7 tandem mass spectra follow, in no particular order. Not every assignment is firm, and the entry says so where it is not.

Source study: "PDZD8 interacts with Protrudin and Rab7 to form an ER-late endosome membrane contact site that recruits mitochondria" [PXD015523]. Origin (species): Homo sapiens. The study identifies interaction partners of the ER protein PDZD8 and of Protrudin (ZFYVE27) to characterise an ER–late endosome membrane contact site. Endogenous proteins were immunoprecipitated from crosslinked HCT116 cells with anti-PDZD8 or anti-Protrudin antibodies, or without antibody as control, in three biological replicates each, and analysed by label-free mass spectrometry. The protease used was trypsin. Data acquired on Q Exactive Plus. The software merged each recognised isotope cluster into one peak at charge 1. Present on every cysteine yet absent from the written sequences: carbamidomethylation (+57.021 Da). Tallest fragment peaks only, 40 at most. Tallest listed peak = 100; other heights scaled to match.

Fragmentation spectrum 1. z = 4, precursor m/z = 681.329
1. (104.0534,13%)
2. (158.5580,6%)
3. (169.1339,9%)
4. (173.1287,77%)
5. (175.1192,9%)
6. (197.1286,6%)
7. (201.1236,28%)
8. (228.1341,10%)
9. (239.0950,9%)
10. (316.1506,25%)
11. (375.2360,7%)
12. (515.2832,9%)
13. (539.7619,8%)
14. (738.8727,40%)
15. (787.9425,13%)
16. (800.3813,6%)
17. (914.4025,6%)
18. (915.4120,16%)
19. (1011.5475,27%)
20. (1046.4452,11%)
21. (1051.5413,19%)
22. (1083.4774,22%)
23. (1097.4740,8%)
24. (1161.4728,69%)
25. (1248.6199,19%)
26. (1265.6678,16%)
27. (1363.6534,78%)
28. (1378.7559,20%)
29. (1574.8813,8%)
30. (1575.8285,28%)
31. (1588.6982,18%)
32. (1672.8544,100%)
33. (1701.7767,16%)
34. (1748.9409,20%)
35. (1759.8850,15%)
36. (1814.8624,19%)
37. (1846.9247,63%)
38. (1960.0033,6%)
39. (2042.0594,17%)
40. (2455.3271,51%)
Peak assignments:
imm M 104.0534
internal PV-CO 169.1339
internal SI-CO 173.1287
y1 175.1192
internal PV 197.1286
internal SI 201.1236
y8^2 539.7619
y12^2 738.8727
y14-H3PO4^2 787.9425
y10 1248.6199
y11-H3PO4 1265.6678
y11 1363.6534
y12-H3PO4 1378.7559
y14-H3PO4 1574.8813
y14 1672.8544
y16-H3PO4 1748.9409
y15 1759.8850
y16 1846.9247
y17 1960.0033
Best match: AGMSSNQSISSPVLDAVPRT[Phospho]PSRER
P(correct): 0.60
Other possibilities: AGMSSNQSISSPVLDAVPRTPS[Phospho]RER (0.25)
Localization is not certain.
Source protein: Serine/arginine repetitive matrix protein 2 (SRRM2, Q9UQ35)
Protein positions: 1394-1418

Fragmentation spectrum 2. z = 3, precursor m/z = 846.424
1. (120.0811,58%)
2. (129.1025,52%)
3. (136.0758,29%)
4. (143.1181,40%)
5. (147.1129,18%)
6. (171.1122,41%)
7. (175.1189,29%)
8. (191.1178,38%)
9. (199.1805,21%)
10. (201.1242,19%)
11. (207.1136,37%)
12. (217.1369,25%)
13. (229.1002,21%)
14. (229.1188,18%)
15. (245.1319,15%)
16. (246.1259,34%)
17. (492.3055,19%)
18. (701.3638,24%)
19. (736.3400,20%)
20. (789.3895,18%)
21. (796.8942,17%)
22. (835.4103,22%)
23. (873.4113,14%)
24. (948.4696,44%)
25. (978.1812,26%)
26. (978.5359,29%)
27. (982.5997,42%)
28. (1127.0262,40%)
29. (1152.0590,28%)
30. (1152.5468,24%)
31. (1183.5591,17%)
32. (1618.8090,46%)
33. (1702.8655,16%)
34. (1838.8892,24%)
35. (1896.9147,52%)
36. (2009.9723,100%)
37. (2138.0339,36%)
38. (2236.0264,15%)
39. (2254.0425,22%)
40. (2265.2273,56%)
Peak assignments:
imm F 120.0811
a2 143.1181
b2 171.1122
y1 175.1189
y7 736.3400
y22^3 789.3895
y8 835.4103
y18^2 948.4696
y21^2 1127.0262
y22^2 1183.5591
y17 1838.8892
y19 2009.9723
y20 2138.0339
y21-NH3 2236.0264
Best match: GLLDQNGFTADDINKVVLCGGSSR isolated at M+1
P(correct): 0.90
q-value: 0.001
Source protein: Heat shock 70 kDa protein 14 (HSPA14, Q0VDF9)
Protein positions: 317-340
Residues the ladder does not order: G1-L2, F8-V16, L18-S23

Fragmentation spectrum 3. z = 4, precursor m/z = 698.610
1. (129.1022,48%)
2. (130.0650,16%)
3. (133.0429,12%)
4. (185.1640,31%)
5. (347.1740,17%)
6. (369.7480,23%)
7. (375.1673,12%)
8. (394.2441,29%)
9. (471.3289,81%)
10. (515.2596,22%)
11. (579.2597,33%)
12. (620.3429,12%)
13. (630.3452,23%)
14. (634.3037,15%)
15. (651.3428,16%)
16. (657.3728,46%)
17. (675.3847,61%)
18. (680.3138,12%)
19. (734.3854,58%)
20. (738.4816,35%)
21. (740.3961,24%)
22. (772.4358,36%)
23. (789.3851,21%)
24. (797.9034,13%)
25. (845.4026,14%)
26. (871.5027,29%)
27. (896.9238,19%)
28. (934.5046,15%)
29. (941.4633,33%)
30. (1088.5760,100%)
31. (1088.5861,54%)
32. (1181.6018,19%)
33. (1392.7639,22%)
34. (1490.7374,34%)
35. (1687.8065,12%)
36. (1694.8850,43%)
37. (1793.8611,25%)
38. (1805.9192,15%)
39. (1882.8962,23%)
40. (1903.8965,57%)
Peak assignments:
y1-H2O 129.1022
y7^2 369.7480
b4 394.2441
y4 471.3289
b13^2 651.3428
b7-H2O 657.3728
b7 675.3847
b15-H2O^2 734.3854
y7 738.4816
y14-H3PO4^2 740.3961
b8 772.4358
y14^2 789.3851
b9 871.5027
y16^2 896.9238
y13-H3PO4 1392.7639
y13 1490.7374
y15-H2O 1687.8065
y16-H3PO4 1694.8850
y17-NH3 1903.8965
Best match: KPPAPPSPVQSQSPSTNWS[Phospho]PAVPVKK
P(correct): 0.55
Other possibilities: KPPAPPSPVQSQSPS[Phospho]TNWSPAVPVKK (0.20); KPPAPPSPVQSQSPST[Phospho]NWSPAVPVKK (0.15)
Localization is not certain.
Source protein: Serine/arginine repetitive matrix protein 1 (SRRM1, Q8IYB3)
Protein positions: 763-788

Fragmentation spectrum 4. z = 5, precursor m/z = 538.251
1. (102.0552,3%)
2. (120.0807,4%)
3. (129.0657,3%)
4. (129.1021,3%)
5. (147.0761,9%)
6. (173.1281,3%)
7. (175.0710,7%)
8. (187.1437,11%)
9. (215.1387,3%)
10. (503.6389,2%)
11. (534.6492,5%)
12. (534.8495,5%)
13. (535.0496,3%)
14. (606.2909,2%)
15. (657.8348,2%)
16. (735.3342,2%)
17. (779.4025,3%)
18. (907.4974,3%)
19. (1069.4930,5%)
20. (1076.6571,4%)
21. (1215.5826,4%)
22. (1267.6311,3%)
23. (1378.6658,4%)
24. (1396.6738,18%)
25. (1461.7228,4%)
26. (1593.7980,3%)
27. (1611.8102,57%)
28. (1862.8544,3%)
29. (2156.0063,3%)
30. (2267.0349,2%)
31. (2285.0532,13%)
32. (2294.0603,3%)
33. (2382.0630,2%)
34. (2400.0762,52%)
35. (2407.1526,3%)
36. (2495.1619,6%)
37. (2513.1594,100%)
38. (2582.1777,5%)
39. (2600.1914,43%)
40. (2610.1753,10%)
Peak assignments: -
Best match: no confident match

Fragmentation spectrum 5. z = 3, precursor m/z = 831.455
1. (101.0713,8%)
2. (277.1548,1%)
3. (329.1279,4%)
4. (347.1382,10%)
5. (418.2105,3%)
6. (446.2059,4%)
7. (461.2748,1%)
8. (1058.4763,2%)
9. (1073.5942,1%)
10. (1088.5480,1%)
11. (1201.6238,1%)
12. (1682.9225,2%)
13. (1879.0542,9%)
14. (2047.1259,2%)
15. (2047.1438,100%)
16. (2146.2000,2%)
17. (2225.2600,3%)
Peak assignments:
imm Q 101.0713
b3-H2O 329.1279
b3 347.1382
a4 418.2105
b4 446.2059
y16 1682.9225
y18 1879.0542
y20 2047.1438
y21 2146.2000
Best match: MSQVPAPVPLMSLR[Methyl]TAPAANLASR
P(correct): 0.35

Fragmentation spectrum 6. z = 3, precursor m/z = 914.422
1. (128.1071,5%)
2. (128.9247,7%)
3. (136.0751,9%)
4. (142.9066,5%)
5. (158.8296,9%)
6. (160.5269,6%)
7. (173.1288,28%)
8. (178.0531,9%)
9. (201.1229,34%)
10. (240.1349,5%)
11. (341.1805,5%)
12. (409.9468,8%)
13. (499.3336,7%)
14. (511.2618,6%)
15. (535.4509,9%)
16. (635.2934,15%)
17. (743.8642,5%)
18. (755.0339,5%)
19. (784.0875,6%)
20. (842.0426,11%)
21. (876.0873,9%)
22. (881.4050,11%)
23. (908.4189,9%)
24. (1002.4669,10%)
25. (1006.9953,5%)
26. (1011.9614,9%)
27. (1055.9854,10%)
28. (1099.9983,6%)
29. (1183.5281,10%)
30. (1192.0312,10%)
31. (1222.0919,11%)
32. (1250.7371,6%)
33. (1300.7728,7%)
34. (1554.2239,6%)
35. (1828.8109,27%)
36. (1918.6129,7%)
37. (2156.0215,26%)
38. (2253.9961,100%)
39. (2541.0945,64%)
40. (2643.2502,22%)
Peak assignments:
imm Y 136.0751
a2 173.1288
b2 201.1229
b3-H2O 240.1349
b4-H2O 341.1805
y4 499.3336
y8 881.4050
prec-H2O^3 908.4189
b11-H2O 1002.4669
y19^2 1011.9614
y23-NH3^2 1183.5281
y23^2 1192.0312
y25-H3PO4^2 1222.0919
y22-H3PO4 2156.0215
y22 2253.9961
y25 2541.0945
Best match: VTGTEGSSSTLVDYTSTSSTGGS[Phospho]PVRK
P(correct): 0.40
Other possibilities: VTGTEGSSSTLVDYTSTSST[Phospho]GGSPVRK (0.05)
Localization is not certain.

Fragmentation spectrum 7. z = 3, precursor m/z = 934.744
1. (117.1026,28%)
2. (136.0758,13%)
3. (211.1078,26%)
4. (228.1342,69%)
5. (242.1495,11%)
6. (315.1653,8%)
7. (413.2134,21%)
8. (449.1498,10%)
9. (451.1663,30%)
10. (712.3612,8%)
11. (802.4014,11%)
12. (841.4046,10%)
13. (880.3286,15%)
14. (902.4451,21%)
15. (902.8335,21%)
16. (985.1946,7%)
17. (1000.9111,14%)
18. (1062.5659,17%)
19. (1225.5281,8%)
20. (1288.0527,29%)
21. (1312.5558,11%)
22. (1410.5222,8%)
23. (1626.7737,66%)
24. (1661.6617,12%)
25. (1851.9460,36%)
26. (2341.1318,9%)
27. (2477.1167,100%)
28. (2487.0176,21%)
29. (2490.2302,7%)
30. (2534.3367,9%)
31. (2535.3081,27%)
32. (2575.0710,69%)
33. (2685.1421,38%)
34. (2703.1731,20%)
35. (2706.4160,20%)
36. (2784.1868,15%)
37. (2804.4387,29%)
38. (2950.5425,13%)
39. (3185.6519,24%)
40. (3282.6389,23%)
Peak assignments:
imm Y 136.0758
b2-NH3 211.1078
b2 228.1342
internal LQ 242.1495
b3 315.1653
y3 413.2134
y6 712.3612
b8 802.4014
y7 841.4046
y15^2 880.3286
y17^2 1000.9111
y11-H3PO4 1225.5281
y23^2 1288.0527
y12-H3PO4 1312.5558
y12 1410.5222
y15-H3PO4 1661.6617
y23-H3PO4 2477.1167
y23 2575.0710
y24-H2O 2685.1421
y24 2703.1731
Best match: VQSGM[Oxidation]GLILQGYESGS[Phospho]EEEGEIHEK
P(correct): 0.70
Other possibilities: VQSGM[Oxidation]GLILQGYES[Phospho]GSEEEGEIHEK (0.15)
Localization is not certain.
Source protein: Serine/threonine-protein kinase PRP4 homolog (PRP4K, Q13523)
Protein positions: 129-153